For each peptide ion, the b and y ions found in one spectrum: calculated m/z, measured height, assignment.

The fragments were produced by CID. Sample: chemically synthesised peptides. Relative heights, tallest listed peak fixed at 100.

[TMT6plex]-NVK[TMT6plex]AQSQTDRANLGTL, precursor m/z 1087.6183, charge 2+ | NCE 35
344.213/5 [b1]
443.282/5 [b2]
658.390/3 [b8 2+]
715.904/14 [b9 2+]
744.436/100 [y7]
793.954/21 [b10 2+]
800.539/28 [b3]
829.473/8 [b11 2+]
859.463/10 [y8]
866.481/6 [y14 2+]
871.577/16 [b4]
886.494/49 [b12 2+]
916.015/15 [y15 2+]
943.036/29 [b13 2+]
960.511/9 [y9]
971.547/31 [b14 2+]
999.635/43 [b5]
1022.071/18 [b15 2+]
1175.601/16 [y11]
1214.726/8 [b7]
1303.660/9 [y12]
1315.773/3 [b8]
1374.697/23 [y13]
1430.800/73 [b9]
1731.955/8 [y14]
1831.023/4 [y15]

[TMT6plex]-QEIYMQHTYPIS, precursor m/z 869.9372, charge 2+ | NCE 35
316.187/13 [y3]
358.229/2 [b1]
479.250/13 [y4]
487.271/9 [b2]
580.298/30 [y5]
600.355/13 [b3]
630.816/87 [b8 2+]
712.348/100 [b9 2+]
717.357/9 [y6]
760.874/28 [b10 2+]
763.419/15 [b4]
817.416/96 [b11 2+]
845.415/2 [y7]
894.459/13 [b5]
1022.518/47 [b6]
1139.519/4 [y9]
1159.577/21 [b7]
1252.603/2 [y10]
1260.624/23 [b8]
1423.688/32 [b9]

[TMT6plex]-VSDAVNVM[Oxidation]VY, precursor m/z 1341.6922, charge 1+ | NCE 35
416.271/2 [b2]
531.298/36 [b3]
602.335/17 [b4]
701.403/34 [b5]
815.446/50 [b6]
914.514/100 [b7]
1013.461/2 [y9]
1061.550/48 [b8]
1160.618/88 [b9]

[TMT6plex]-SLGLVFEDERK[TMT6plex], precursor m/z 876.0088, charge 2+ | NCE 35
317.202/6 [b1]
376.276/25 [y1]
430.286/11 [b2]
487.308/11 [b3]
532.377/14 [y2]
600.392/17 [b4]
661.419/100 [y3]
688.375/6 [b10 2+]
699.460/22 [b5]
717.911/42 [y10 2+]
776.446/17 [y4]
846.529/33 [b6]
905.489/6 [y5]
975.571/14 [b7]
1052.557/14 [y6]
1090.598/92 [b8]
1151.626/14 [y7]
1219.641/8 [b9]
1264.710/6 [y8]
1321.731/14 [y9]
1375.742/11 [b10]
1434.815/6 [y10]

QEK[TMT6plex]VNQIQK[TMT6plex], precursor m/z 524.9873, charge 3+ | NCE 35
373.242/2 [y4 2+]
376.276/21 [y1]
414.742/6 [b5 2+]
430.264/6 [y5 2+]
478.772/17 [b6 2+]
479.798/4 [y6 2+]
504.334/100 [y2]
535.314/6 [b7 2+]
599.343/6 [b8 2+]
615.366/2 [b3]
617.418/17 [y3]
658.427/4 [y7 2+]
714.435/4 [b4]
722.948/2 [y8 2+]
745.477/4 [y4]
859.520/2 [y5]

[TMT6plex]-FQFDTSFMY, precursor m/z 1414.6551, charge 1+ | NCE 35
505.297/21 [b2]
652.366/14 [b3]
767.393/100 [b4]
868.440/27 [b5]
910.365/2 [y7]
955.472/36 [b6]
1038.424/1 [y8]
1102.541/44 [b7]
1233.581/40 [b8]

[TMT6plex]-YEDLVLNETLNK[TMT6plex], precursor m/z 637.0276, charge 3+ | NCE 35
352.729/1 [y4 2+]
376.276/23 [y1]
393.234/13 [b1]
474.272/5 [y6 2+]
490.319/100 [y2]
522.276/54 [b2]
530.814/8 [y7 2+]
580.348/3 [y8 2+]
603.403/38 [y3]
704.450/10 [y4]
750.387/4 [b4]
758.925/4 [y11 2+]
833.493/3 [y5]
849.456/26 [b5]
947.536/1 [y6]
962.540/16 [b6]
1076.583/2 [b7]
1205.625/3 [b8]

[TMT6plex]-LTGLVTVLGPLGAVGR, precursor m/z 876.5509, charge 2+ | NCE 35
331.209/2 [y3]
343.254/26 [b1]
402.246/1 [y4]
444.302/18 [b2]
459.267/6 [y5]
501.323/39 [b3]
572.352/2 [y6]
614.407/78 [b4]
669.404/28 [y7]
713.476/67 [b5]
726.426/86 [y8]
814.524/43 [b6]
839.510/72 [y9]
913.592/36 [b7]
938.578/31 [y10]
1026.676/57 [b8]
1039.626/100 [y11]
1083.698/34 [b9]
1138.694/62 [y12]
1251.778/13 [y13]
1293.834/4 [b11]
1308.800/38 [y14]
1350.856/2 [b12]
1409.848/61 [y15]
1421.893/3 [b13]
1520.961/2 [b14]
1577.983/5 [b15]

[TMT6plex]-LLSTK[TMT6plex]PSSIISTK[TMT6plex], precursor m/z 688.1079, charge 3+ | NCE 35
343.254/33 [b1]
376.276/17 [y1]
456.338/25 [b2]
477.323/16 [y2]
501.342/63 [b5 2+]
531.324/6 [y8 2+]
543.370/11 [b3]
549.868/2 [b6 2+]
564.355/61 [y3]
593.384/17 [b7 2+]
636.900/46 [b8 2+]
644.418/9 [b4]
677.440/49 [y4]
693.442/33 [b9 2+]
709.953/17 [y9 2+]
749.984/57 [b10 2+]
760.477/22 [y10 2+]
790.524/24 [y5]
793.500/19 [b11 2+]
803.993/63 [y11 2+]
844.024/12 [b12 2+]
860.535/100 [y12 2+]
877.556/15 [y6]
964.588/5 [y7]
1001.676/11 [b5]
1061.640/70 [y8]
1385.877/2 [b9]
1498.961/2 [b10]